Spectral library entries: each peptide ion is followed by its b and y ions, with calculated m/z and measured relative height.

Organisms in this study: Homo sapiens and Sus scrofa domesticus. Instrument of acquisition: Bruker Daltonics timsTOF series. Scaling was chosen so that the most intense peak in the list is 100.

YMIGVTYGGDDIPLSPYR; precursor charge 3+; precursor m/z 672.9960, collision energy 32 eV
366.706 Th / 100 [y6++]
435.235 Th / 71 [y3]
522.267 Th / 58 [y4]
564.285 Th / 52 [b5]
635.351 Th / 77 [y5]
665.333 Th / 49 [b6]
732.404 Th / 70 [y6]
828.396 Th / 57 [b7]
885.417 Th / 24 [b8]

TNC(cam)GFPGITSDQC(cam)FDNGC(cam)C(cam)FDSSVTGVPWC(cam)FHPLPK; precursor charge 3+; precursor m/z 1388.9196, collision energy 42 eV
580.218 Th / 89 [b5]
591.300 Th / 66 [y9++]
669.345 Th / 73 [y11++]
734.293 Th / 20 [b7]
847.377 Th / 85 [b8]
913.948 Th / 100 [y16++]
1150.483 Th / 49 [b11]
1181.592 Th / 22 [y9]

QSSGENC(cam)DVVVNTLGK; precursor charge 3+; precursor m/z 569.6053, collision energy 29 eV
204.134 Th / 35 [y2]
317.218 Th / 33 [y3]
360.151 Th / 29 [b4]
418.266 Th / 63 [y4]
489.194 Th / 59 [b5]
532.309 Th / 67 [y5]
552.790 Th / 60 [y10++]
603.237 Th / 38 [b6]
631.377 Th / 100 [y6]
730.446 Th / 92 [y7]
763.268 Th / 41 [b7]
829.514 Th / 98 [y8]
878.294 Th / 42 [b8]
944.541 Th / 27 [y9]
977.363 Th / 22 [b9]

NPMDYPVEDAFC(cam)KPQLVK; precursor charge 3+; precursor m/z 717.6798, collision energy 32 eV
343.143 Th / 79 [b3]
458.170 Th / 76 [b4]
510.289 Th / 57 [y8++]
545.807 Th / 63 [y9++]
584.377 Th / 44 [y5]
603.321 Th / 63 [y10++]
621.234 Th / 49 [b5]
667.842 Th / 35 [y11++]
712.472 Th / 20 [y6]
717.376 Th / 60 [y12++]
765.903 Th / 66 [y13++]
817.355 Th / 28 [b7]
847.435 Th / 100 [y14++]
872.502 Th / 40 [y7]
904.948 Th / 75 [y15++]
970.468 Th / 54 [y16++]
1019.571 Th / 26 [y8]
1061.424 Th / 7 [b9]

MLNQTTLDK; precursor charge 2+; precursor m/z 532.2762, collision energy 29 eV
245.132 Th / 83 [b2]
359.175 Th / 74 [b3]
476.271 Th / 56 [y4]
487.233 Th / 86 [b4]
577.319 Th / 38 [y5]
705.378 Th / 52 [y6]
802.413 Th / 72 [b7]
819.421 Th / 100 [y7]
932.505 Th / 28 [y8]

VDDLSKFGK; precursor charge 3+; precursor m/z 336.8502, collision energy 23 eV
351.203 Th / 46 [y3]
479.298 Th / 4 [y4]
566.330 Th / 100 [y5]
679.414 Th / 47 [y6]
794.441 Th / 14 [y7]

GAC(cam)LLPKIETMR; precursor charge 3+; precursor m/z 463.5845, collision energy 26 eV
289.096 Th / 20 [b3]
389.218 Th / 21 [y6++]
402.181 Th / 32 [b4]
407.207 Th / 31 [y3]
437.744 Th / 38 [y7++]
494.286 Th / 42 [y8++]
515.265 Th / 17 [b5]
536.250 Th / 100 [y4]
550.828 Th / 39 [y9++]
630.844 Th / 31 [y10++]
649.334 Th / 52 [y5]
777.429 Th / 44 [y6]
874.482 Th / 26 [y7]
987.566 Th / 19 [y8]

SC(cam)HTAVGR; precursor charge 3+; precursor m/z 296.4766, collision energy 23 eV
232.140 Th / 39 [y2]
331.209 Th / 52 [y3]
385.129 Th / 52 [b3]
402.246 Th / 57 [y4]
503.294 Th / 100 [y5]
640.353 Th / 26 [y6]

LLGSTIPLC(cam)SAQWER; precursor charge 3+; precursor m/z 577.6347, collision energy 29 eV
227.175 Th / 59 [b2]
309.653 Th / 100 [y4++]
472.277 Th / 93 [b5]
490.241 Th / 87 [y3]
525.245 Th / 46 [y8++]
573.772 Th / 77 [y9++]
585.361 Th / 56 [b6]
618.299 Th / 70 [y4]
682.413 Th / 91 [b7]
689.337 Th / 91 [y5]
776.369 Th / 42 [y6]
795.497 Th / 49 [b8]
936.399 Th / 28 [y7]
1049.483 Th / 46 [y8]
1146.536 Th / 30 [y9]

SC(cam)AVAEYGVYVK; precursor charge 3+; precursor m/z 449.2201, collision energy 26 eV
319.107 Th / 75 [b3]
409.245 Th / 63 [y3]
418.175 Th / 61 [b4]
489.213 Th / 45 [b5]
508.313 Th / 47 [y4]
565.334 Th / 100 [y5]
618.255 Th / 65 [b6]
728.398 Th / 90 [y6]